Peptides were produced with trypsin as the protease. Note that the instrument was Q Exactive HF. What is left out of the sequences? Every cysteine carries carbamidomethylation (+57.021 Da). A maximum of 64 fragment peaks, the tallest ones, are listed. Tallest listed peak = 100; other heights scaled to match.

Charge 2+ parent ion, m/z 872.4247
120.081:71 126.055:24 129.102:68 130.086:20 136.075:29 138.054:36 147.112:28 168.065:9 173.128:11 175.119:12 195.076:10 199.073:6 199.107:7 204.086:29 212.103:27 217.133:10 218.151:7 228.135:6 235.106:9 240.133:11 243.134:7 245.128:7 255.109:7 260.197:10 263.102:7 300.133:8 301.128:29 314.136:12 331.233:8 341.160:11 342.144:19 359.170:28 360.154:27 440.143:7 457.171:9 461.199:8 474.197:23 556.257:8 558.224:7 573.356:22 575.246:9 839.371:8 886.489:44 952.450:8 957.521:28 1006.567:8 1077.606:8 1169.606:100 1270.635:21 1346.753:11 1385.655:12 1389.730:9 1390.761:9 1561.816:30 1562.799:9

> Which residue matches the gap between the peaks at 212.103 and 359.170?
Peak-to-peak difference 147.067; matches phenylalanine (F), residue mass 147.068.

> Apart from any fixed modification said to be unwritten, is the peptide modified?
The answer is no.

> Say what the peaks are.
147.112 y1, 218.151 y2, 331.233 y3, 573.356 y5, 886.489 y8, 957.521 y9, 1169.606 y11, 1270.635 y12, 1385.655 y13, 212.103 b2, 359.170 b3, 474.197 b4, 575.246 b5, 129.102 y1-H2O, 130.086 y1-NH3, 195.076 b2-NH3, 341.160 b3-H2O, 342.144 b3-NH3, 457.171 b4-NH3, 558.224 b5-NH3, 199.107 int. TP, 217.133 int. PF-CO, 235.106 int. FD-CO, 243.134 int. LE, 245.128 int. PF, 263.102 int. FD, 314.136 int. DTP, 360.154 int. PFD, 461.199 int. PFDT, 556.257 int. PTDLE, 120.081 imm. F

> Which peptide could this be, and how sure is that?
NPFDTPDAPTDLEIAK (prob. 99%)

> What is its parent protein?
non-specific serine/threonine protein kinase (DPMN_000993, A0A9D4MKL8), residues 1497 to 1512.

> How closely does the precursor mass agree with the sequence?
The calculated value is m/z 872.4254, and the resulting error is -0.8 ppm.

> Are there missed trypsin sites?
None.

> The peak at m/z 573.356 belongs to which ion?
Ion y5 is the peak at m/z 573.356: the last 5 residues (LEIAK), charge 1+.